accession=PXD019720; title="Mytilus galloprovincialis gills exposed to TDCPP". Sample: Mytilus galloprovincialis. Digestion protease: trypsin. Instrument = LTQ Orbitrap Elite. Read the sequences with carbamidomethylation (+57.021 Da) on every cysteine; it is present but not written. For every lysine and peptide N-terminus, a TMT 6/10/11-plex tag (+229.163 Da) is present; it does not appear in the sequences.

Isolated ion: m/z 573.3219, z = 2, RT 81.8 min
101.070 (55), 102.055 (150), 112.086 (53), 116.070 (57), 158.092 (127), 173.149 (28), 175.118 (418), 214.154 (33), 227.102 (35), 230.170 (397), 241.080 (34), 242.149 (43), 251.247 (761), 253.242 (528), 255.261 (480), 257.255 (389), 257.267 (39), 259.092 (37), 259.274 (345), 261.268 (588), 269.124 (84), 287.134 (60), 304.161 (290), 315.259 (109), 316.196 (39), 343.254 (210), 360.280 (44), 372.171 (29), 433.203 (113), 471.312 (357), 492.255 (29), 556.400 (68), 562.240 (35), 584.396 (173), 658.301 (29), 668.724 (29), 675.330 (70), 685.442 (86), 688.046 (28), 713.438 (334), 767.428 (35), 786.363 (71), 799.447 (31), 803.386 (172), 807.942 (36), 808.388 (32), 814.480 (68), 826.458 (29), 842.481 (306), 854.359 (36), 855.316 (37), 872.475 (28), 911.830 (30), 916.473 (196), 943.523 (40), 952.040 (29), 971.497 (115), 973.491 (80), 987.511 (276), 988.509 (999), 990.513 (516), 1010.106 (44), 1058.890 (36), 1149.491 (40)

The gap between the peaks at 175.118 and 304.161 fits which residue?
They sit 129.043 apart, and that matches glutamate (E) (residue mass 129.043).

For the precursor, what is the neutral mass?
It is 1144.629 Da, since (m/z − 1.00728) × 2 gives that value.

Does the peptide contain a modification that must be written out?
Nope.

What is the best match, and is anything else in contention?
LQLEEER
Match probability: 98%

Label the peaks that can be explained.
- y1, 175.118
- y2, 304.161
- y3, 433.203
- y4, 562.240
- y5, 675.330
- y6, 803.386
- b1, 343.254
- b2, 471.312
- b3, 584.396
- b4, 713.438
- b5, 842.481
- y1-NH3, 158.092
- y2-NH3, 287.134
- y5-NH3, 658.301
- y6-NH3, 786.363
- a1, 315.259
- a3, 556.400
- a4, 685.442
- a5, 814.480
- imm Q, 101.070
- imm E, 102.055
- imm R-NH3, 112.086
- whole tag, 230.170

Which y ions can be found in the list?
y1, y2, y3, y4, y5 and y6.